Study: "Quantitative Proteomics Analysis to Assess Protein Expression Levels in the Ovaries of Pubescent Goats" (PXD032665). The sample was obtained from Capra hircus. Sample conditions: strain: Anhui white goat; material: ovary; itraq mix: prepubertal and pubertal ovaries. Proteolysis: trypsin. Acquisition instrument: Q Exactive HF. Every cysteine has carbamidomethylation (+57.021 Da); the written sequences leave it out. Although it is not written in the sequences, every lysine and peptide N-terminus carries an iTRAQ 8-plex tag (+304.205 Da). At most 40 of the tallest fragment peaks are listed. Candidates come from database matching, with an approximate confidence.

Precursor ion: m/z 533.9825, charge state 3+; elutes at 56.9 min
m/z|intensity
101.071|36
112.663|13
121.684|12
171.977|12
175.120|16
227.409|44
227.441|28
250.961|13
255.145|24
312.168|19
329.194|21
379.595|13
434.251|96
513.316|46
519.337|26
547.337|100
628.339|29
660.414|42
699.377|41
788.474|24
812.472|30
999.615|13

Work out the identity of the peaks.
175.12,y1
329.19,y3
513.32,y5
628.34,y6
699.38,y7
812.47,y8
434.25,b1
547.34,b2
660.41,b3
788.47,b4
255.15,y2-NH3
312.17,y3-NH3
519.34,a2
101.07,Q immonium

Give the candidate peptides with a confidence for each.
ELLQLADALGPR - very strong, 99%

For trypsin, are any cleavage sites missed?
No.

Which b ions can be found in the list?
b1, b2, b3 and b4.

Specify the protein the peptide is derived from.
Uridine 5'-monophosphate synthase (UMPS, A0A452G192), residues 265 to 276.